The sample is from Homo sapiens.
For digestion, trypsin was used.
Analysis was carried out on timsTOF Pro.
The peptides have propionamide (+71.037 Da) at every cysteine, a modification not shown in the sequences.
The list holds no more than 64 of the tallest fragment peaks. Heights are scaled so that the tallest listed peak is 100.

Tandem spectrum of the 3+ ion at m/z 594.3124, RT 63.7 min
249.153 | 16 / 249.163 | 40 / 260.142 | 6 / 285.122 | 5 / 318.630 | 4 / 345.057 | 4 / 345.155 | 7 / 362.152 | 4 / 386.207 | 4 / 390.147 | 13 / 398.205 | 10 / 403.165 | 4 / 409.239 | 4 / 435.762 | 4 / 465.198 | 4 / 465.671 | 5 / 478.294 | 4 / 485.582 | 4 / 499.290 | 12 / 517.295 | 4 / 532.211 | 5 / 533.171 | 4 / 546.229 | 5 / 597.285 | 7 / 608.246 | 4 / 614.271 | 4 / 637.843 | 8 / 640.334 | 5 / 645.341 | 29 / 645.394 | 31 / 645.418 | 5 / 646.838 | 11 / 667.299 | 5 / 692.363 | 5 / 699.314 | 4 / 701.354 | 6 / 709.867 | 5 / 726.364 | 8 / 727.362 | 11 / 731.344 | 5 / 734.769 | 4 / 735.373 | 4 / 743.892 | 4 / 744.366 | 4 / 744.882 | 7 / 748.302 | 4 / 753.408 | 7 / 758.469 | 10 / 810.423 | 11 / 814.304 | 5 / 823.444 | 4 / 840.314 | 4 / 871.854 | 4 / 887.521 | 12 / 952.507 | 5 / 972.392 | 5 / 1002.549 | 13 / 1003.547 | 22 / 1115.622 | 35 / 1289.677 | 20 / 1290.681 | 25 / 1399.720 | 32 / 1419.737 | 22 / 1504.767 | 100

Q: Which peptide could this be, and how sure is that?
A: YISQCIDEIKQELK, very strong, 99%

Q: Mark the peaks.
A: 517.295 -> y_4, 645.394 -> y_5 +K, 758.469 -> y_6 +I, 887.521 -> y_7 +E, 1002.549 -> y_8 +D, 1115.622 -> y_9 +I, 1289.677 -> y_10 +C, 645.341 -> y_10(2+), 1504.767 -> y_12 +SQ, 499.290 -> y_4-H2O, 1399.720 -> y_11-H2O, 743.892 -> y_12-H2O(2+), 744.366 -> y_12-NH3(2+), 249.163 -> a_2, 390.147 -> internal-SQC, 403.165 -> internal-CID, 532.211 -> internal-CIDE, 1290.681 -> y_10 13C

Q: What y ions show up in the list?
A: y4, y5, y6, y7, y8, y9, y10 and y12.

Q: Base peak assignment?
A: mz=1504.767; ion=y_12; description=the last 12 residues (SQCIDEIKQELK), charge 1+